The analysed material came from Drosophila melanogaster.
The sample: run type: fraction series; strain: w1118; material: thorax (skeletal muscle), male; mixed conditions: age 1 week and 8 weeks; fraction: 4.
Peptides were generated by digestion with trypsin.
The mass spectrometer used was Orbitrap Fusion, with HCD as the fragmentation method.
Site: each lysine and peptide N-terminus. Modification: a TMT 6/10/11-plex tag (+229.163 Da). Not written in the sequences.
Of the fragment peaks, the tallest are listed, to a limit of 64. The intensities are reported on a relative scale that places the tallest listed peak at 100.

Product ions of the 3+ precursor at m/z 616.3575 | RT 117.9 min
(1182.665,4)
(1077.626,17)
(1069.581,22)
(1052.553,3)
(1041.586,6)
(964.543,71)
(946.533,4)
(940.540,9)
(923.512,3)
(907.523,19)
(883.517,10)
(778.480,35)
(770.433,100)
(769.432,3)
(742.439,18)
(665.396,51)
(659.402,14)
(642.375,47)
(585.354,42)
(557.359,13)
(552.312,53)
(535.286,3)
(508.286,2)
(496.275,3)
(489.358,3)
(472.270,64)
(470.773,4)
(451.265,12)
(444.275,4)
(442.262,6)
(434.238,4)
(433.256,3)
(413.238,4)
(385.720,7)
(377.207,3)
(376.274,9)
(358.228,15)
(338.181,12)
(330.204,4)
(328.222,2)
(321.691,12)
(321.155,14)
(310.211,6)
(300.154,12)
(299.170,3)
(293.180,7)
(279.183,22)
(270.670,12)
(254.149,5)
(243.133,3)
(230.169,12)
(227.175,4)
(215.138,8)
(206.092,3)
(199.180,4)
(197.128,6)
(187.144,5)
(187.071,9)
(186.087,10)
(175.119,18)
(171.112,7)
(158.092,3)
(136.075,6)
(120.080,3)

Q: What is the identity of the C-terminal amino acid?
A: R (arginine).

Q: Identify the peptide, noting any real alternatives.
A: QNIGQLGELITLYR (prob. 99%)

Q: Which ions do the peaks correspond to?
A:
imm. Y: 136.075
y(1)-NH3: 158.092
int(IG): 171.112
y(1): 175.119
int(GQ): 186.087
int(GE): 187.071
int(IT-CO): 187.144
int(IT-H2O): 197.128
int(LI-CO): 199.180
int(IT): 215.138
int(LI): 227.175
cleaved tag: 230.169
int(EL): 243.133
int(IGQ): 299.170
int(LGE): 300.154
int(LIT-H2O): 310.211
y(2)-NH3: 321.155
int(LIT): 328.222
y(2): 338.181
b(1): 358.228
int(LGEL): 413.238
y(3)-H2O: 433.256
y(3)-NH3: 434.238
a(2): 444.275
y(3): 451.265
b(2): 472.270
y(4)-NH3: 535.286
y(4): 552.312
a(3): 557.359
b(3): 585.354
b(4): 642.375
y(5): 665.396
a(5): 742.439
b(5): 770.433
y(6): 778.480
b(6): 883.517
y(7): 907.523
b(7)-NH3: 923.512
b(7): 940.540
y(8)-H2O: 946.533
y(8): 964.543
a(8): 1041.586
b(8)-NH3: 1052.553
b(8): 1069.581
y(9): 1077.626
b(9): 1182.665

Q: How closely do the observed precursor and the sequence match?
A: The deviation from the calculated m/z of 616.3578 is -0.5 ppm.

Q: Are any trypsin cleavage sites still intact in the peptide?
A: It has none.

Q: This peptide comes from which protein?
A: ATP-dependent DNA helicase II subunit 2 (ku80, L0CQ20), residues 607 to 620.